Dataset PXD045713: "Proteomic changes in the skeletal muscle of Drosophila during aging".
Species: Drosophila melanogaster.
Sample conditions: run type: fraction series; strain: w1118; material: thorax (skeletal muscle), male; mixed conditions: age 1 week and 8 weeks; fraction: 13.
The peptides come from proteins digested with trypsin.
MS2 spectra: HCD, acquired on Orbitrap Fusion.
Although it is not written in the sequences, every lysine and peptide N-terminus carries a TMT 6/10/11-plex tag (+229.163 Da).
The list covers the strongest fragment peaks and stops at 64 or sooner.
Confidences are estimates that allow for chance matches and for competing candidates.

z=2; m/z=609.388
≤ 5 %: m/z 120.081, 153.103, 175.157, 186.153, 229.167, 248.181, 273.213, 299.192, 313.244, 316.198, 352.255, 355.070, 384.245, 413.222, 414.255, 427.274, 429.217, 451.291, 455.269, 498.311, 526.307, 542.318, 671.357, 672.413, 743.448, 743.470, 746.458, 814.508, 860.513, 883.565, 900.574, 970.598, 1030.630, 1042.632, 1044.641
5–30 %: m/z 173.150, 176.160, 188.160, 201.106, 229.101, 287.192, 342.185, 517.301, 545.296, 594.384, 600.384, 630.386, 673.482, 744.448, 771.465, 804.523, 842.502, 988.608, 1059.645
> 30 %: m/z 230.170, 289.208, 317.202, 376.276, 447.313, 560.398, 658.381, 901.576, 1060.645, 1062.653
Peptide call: SPMLLAK (prob. 0.99)
Molecular formula: C50[13C]8H102N10[15N]2O13S; Organism: Drosophila melanogaster
Peaks accounted for:
* 376.28 = y1
* 447.31 = y2
* 560.40 = y3
* 673.48 = y4
* 804.52 = y5
* 901.58 = y6
* 451.29 = y6(2+)
* 317.20 = b1
* 414.26 = b2
* 545.30 = b3
* 658.38 = b4
* 771.47 = b5
* 842.50 = b6
* 289.21 = a1
* 517.30 = a3
* 630.39 = a4
* 743.47 = a5
* 814.51 = a6
* 600.38 = p-H2O(2+)
* 201.11 = internal PM-CO
* 229.10 = internal PM
* 342.19 = internal PML
* 455.27 = internal PMLL
* 526.31 = internal PMLLA
* 230.17 = whole tag